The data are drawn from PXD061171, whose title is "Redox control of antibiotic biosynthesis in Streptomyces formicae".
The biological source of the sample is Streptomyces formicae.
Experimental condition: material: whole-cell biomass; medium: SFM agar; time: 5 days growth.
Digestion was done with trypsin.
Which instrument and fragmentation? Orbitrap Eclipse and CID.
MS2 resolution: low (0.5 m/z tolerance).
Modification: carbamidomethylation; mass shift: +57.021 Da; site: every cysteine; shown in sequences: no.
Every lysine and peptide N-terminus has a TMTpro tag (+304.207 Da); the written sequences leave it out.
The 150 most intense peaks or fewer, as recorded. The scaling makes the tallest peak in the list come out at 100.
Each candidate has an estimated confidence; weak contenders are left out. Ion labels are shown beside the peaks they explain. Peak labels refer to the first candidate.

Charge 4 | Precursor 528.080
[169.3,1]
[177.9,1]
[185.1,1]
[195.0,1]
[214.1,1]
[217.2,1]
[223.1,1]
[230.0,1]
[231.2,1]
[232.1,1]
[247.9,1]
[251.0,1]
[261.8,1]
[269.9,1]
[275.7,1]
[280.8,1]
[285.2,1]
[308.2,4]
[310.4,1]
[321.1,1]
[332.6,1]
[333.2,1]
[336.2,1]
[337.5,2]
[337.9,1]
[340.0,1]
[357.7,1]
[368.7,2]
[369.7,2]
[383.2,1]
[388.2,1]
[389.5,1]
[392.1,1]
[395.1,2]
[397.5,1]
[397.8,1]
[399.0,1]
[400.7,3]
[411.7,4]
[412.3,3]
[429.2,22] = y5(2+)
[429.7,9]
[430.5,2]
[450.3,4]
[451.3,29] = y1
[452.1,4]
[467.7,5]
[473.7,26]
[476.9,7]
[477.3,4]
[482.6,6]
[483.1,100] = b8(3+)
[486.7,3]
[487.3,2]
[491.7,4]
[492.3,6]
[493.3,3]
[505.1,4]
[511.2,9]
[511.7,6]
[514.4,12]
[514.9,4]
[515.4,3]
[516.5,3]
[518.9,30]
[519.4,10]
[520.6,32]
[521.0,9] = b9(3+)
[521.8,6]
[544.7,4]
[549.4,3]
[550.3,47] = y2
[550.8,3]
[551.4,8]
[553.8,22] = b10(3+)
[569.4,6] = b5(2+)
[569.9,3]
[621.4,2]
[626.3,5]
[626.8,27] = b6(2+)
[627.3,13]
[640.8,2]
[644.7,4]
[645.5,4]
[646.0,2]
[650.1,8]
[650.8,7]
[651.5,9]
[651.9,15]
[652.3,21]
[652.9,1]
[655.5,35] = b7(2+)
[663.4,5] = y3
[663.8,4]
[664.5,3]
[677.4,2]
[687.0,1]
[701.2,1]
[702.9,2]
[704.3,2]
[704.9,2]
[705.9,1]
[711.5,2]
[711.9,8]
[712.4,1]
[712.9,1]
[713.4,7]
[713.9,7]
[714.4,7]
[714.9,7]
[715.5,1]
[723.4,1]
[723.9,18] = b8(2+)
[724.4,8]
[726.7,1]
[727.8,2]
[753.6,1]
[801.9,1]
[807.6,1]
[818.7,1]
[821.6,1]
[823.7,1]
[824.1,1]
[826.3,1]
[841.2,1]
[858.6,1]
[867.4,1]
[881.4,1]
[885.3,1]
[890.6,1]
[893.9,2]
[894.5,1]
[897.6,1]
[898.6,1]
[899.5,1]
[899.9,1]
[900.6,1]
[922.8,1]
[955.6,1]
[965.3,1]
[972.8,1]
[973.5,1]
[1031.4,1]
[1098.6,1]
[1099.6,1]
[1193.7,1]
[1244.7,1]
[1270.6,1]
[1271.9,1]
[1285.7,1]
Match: KGPFVDGHLVK (confidence 0.99)
Theoretical neutral mass: 2108.2928 Da
Intensity explained: 41%
Backbone bonds with an ion: 6 of 10
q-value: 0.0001
Source protein: Small ribosomal subunit protein uS19 (rpsS, A0A291QE89)
Position in protein: 7-17
Protein's organism: Streptomyces formicae
Observed mass: 2108.291 Da
Order not shown by the fragments: K1-V5